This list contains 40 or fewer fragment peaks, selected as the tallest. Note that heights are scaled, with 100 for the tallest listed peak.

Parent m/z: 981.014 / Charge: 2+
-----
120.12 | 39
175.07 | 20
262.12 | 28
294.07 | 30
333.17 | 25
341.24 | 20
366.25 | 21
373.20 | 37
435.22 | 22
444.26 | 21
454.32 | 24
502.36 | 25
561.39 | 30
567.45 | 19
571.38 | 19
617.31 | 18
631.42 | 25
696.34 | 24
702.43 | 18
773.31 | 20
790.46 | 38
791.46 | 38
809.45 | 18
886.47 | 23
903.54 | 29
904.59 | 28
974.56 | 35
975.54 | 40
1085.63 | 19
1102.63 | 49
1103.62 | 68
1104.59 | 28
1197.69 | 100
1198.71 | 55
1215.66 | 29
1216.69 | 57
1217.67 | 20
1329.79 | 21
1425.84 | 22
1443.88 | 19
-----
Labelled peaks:
- y1 +R, 175.07
- y5, 561.39
- y8 +GGD, 790.46
- y9 +L, 903.54
- y10 +A, 974.56
- y11 +Q, 1102.63
- y12 +L, 1215.66
- b2 +FN, 262.12
- b3 +A, 333.17
- y9-NH3, 886.47
- y11-NH3, 1085.63
- y14-NH3, 1425.84
- b4-NH3, 502.36
Best candidate: FNAWNLLQALGGDATTLR (99%)
Cleavages seen: 9 of 17 | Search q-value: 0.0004 | Species: Exaiptasia diaphana

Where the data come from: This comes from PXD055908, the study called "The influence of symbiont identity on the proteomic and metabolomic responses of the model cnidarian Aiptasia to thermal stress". Organism of origin: Exaiptasia diaphana. The study asks how the identity of the dinoflagellate symbiont (native Breviolum minutum versus non-native Symbiodinium microadriaticum or Durusdinium trenchii) shapes the host proteome and metabolome response of the anemone Aiptasia to heat stress. Inoculated anemones were kept at control temperature or ramped to 32 °C, with 5 replicate jars per symbiont and temperature, and the host fraction was analysed. Conditions of this sample: material: host tissue fraction (symbionts removed). Enzyme: trypsin. How were the spectra acquired? On Orbitrap Fusion Lumos, using HCD. Expect fragment mass errors of up to 0.5 m/z.